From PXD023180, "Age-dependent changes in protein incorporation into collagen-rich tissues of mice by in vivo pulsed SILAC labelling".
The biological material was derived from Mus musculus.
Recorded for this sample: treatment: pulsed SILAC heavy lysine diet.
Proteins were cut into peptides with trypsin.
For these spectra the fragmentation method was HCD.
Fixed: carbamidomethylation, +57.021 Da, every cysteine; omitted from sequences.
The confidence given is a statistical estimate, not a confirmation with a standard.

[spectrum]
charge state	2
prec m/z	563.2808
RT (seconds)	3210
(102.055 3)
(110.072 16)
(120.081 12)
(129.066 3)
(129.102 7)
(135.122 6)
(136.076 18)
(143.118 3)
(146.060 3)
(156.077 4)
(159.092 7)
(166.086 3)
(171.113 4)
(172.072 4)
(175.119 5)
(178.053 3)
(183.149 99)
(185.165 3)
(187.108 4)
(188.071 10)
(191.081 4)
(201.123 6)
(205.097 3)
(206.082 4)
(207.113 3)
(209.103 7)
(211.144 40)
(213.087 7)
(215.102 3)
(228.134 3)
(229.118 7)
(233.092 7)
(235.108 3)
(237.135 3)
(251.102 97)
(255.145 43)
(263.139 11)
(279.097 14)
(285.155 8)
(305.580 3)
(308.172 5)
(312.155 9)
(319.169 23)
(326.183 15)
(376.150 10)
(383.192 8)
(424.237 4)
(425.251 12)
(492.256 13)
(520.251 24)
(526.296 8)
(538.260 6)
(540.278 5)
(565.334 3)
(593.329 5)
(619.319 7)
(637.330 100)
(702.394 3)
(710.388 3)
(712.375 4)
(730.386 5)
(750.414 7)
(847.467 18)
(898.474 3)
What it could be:
* DYPLPDVAHV (0.99)
Modified residues: none; Theoretical neutral mass: 1124.5502 Da; Explained intensity: 77%; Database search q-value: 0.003; Neutral mass: 1124.547 Da; Termini: one end was not made by the enzyme; Residues the ladder does not order: D1-Y2, H9-V10
Assigned peaks:
255.145  y2 +HV
326.183  y3 +A
425.251  y4 +V
540.278  y5 +D
637.330  y6 +P
319.169  y6^2+
750.414  y7 +L
847.467  y8 +P
424.237  y8^2+
279.097  b2 +DY
376.150  b3 +P
237.135  y2-H2O
308.172  y3-H2O
619.319  y6-H2O
251.102  a2
143.118  int(VA-CO)
171.113  int(VA)
183.149  int(PL-CO)
187.108  int(DV-CO)
209.103  int(AH)
211.144  int(PL)
213.087  int(PD)
215.102  int(DV)
312.155  int(PDV)
383.192  int(PDVA)
520.251  int(PDVAH)
593.329  int(PLPDVA)
110.072  immonium H
136.076  immonium Y